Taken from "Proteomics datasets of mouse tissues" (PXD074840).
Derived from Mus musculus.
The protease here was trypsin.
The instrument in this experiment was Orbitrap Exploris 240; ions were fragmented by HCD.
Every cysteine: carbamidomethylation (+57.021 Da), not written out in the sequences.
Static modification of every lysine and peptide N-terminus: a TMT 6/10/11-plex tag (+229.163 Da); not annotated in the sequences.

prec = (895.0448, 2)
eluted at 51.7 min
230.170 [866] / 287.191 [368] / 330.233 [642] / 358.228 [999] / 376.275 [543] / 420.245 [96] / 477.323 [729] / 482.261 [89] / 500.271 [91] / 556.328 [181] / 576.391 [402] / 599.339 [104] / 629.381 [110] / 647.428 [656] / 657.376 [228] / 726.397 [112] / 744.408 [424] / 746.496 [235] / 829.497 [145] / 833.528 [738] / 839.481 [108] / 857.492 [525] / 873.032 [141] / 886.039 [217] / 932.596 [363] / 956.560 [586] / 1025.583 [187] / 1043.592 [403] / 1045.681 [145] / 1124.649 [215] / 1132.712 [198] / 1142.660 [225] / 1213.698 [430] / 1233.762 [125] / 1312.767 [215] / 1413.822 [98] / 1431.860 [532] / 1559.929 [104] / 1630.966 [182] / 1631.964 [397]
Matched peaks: 230.17 = tag ion, 287.19 = b_1, 330.23 = a_2, 358.23 = b_2, 376.28 = y_1, 477.32 = y_2, 500.27 = internal-PTTSL, 556.33 = b_4, 576.39 = y_3, 599.34 = internal-PTTSLV, 629.38 = a_5, 647.43 = y_4, 657.38 = b_5, 726.40 = b_6-18, 744.41 = b_6, 746.50 = y_5, 829.50 = a_7, 833.53 = y_6, 839.48 = b_7-18, 857.49 = b_7, 886.04 = precursor-18^2, 932.60 = y_7, 956.56 = b_8, 1025.58 = b_9-18, 1043.59 = b_9, 1045.68 = y_8, 1124.65 = b_10-18, 1132.71 = y_9, 1142.66 = b_10, 1213.70 = b_11, 1233.76 = y_10, 1312.77 = b_12, 1413.82 = b_13, 1431.86 = y_12
Likeliest peptide: GAPTTSLVSVAVTK
Probability correct: 0.99
Modified residues: only the fixed ones; Monoisotopic mass: 1788.0762 Da; Precursor mass error: -0.7 ppm; Matched intensity: 92%; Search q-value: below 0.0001; Protein: Alpha-aminoadipic semialdehyde dehydrogenase (Aldh7a1, Q9DBF1); Protein positions: 219-232; Organism: Mus musculus; Observed mass: 1788.075 Da; Stretches of unproven order: P3-T4